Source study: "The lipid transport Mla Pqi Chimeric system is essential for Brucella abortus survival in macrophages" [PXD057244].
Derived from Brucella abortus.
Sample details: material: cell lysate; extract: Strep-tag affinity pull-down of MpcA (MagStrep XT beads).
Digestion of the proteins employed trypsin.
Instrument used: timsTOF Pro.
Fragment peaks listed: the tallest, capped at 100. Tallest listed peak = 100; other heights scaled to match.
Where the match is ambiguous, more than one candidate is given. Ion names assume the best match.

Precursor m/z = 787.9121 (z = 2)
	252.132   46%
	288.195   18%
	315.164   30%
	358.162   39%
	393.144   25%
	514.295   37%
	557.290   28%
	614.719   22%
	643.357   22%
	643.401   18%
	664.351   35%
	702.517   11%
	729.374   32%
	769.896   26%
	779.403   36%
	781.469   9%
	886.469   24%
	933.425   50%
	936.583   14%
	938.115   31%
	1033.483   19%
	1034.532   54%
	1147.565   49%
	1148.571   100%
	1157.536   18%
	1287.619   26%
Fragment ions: 933.425 = b8 | 1147.565 = y9 | 779.403 = precursor-17^2 | 729.374 = y12-18^2 | 315.164 = b3 | 1287.619 = b11
Peptide: VNTINFEDPEKIR (confidence 90%)
Molecular formula: C69H111N19O23; Calculated mass: 1573.8100 Da; Error: -0.2 ppm; Bond coverage: 4 of 12; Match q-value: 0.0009; Organism: Brucella abortus; Neutral mass: 1573.810 Da; Order taken from the database: V1-T3, N5-D8, P9-K11, I12-R13